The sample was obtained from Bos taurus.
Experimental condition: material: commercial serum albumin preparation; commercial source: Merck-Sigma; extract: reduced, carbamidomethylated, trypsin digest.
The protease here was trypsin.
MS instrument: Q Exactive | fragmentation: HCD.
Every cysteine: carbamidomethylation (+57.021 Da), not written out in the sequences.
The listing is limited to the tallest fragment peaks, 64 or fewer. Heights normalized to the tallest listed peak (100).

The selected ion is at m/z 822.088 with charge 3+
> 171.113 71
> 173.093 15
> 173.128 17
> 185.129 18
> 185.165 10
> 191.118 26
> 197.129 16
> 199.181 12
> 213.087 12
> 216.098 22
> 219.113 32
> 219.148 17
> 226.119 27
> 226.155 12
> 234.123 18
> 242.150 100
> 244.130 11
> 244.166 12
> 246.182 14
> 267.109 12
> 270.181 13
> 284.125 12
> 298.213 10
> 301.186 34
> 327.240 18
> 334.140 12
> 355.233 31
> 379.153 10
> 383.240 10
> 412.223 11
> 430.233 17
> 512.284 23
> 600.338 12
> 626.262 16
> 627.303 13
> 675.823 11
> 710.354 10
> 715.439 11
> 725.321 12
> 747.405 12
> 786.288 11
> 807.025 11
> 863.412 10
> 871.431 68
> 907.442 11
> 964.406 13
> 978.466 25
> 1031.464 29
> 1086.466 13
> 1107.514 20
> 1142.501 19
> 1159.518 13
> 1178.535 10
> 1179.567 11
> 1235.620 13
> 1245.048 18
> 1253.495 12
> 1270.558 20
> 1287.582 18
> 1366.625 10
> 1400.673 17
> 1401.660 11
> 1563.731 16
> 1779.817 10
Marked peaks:
- 246.18: y2 +VK
- 383.24: y3 +H
- 512.28: y4 +E
- 627.30: y5 +D
- 871.43: y7 +PF
- 1031.46: y8 +C
- 1159.52: y9 +Q
- 1287.58: y10 +Q
- 1400.67: y11 +L
- 1563.73: y12 +Y
- 171.11: b2 +GL
- 242.15: b3 +A
- 355.23: b4 +L
- 1142.50: y9-17
- 1270.56: y10-17
- 327.24: a4
- 298.21: internal-LAL
- 626.26: internal-PFDEH
- 725.32: internal-PFDEHV
Likeliest peptide: GLALIAFSQYLQQCPFDEHVK [likely]
Measured neutral mass: 2463.242 Da